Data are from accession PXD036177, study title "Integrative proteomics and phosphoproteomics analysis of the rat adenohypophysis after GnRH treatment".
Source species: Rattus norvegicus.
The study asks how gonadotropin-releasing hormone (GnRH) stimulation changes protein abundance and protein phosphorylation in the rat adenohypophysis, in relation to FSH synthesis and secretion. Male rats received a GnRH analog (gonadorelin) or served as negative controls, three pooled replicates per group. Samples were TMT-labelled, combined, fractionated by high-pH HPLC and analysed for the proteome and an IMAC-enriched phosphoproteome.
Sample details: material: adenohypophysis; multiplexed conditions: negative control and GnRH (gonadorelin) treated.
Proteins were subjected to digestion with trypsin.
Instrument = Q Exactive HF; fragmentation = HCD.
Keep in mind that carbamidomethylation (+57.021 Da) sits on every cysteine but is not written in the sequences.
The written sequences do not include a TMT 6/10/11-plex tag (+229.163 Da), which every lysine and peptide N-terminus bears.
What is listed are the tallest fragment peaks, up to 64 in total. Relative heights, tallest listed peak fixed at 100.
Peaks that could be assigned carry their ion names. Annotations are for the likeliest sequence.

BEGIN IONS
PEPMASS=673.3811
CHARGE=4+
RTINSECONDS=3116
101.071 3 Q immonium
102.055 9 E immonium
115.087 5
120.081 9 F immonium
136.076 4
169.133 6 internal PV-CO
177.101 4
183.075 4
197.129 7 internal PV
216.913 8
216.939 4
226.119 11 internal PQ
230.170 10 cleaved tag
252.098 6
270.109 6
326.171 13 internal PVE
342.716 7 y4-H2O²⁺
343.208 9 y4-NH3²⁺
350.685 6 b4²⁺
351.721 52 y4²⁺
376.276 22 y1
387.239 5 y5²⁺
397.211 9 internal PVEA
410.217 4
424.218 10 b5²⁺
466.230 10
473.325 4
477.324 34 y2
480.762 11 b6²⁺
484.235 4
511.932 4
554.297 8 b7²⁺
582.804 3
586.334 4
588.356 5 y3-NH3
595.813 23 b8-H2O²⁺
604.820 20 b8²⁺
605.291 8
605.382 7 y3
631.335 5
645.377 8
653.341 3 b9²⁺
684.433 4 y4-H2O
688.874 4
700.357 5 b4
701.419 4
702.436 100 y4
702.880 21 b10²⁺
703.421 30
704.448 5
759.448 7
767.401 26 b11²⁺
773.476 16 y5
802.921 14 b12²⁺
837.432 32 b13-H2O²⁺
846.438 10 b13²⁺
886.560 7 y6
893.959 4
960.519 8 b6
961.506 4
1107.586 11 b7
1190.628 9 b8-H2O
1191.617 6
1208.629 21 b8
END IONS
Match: FAHDFLFTPVEASLLAPQTK
Confidence in the match: 0.99
Other possibilities: none
Intensity explained: 79%
Backbone bonds with an ion: 16 of 19
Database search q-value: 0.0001
Measured neutral mass: 2689.495 Da